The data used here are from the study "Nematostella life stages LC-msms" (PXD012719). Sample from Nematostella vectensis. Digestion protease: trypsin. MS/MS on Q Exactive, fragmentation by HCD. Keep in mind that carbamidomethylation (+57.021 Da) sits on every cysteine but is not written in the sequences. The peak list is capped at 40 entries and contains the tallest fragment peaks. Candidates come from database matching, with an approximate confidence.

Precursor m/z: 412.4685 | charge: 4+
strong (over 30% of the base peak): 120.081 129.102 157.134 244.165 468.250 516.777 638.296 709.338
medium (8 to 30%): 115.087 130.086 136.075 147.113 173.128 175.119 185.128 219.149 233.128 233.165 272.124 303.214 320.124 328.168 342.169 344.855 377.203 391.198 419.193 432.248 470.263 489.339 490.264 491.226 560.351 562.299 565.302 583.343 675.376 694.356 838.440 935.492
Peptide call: VFDGVPPPYDKEKR 0.99
Modified residues: none
Chemical formula: C76H115N19O22
Calculated monoisotopic mass: 1645.8464 Da
Precursor error: -0.9 ppm
Share of listed intensity explained: 57%
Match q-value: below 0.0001
Organism: Nematostella vectensis
Residues the ladder does not order: V1-G4, K11-E12
Assignments:
| m/z | ion |
|---|---|
| 120.081 | imm F |
| 136.075 | imm Y |
| 175.119 | y1 |
| 219.149 | a2 |
| 272.124 | int. DGV |
| 303.214 | y2 |
| 320.124 | int. FDG |
| 344.855 | y8+++ |
| 377.203 | y9+++ |
| 391.198 | a4 |
| 419.193 | b4 |
| 468.250 | y7++ |
| 516.777 | y8++ |
| 560.351 | y4 |
| 565.302 | y9++ |
| 675.376 | y5 |
| 694.356 | b7-H2O |
| 838.440 | y6 |
| 935.492 | y7 |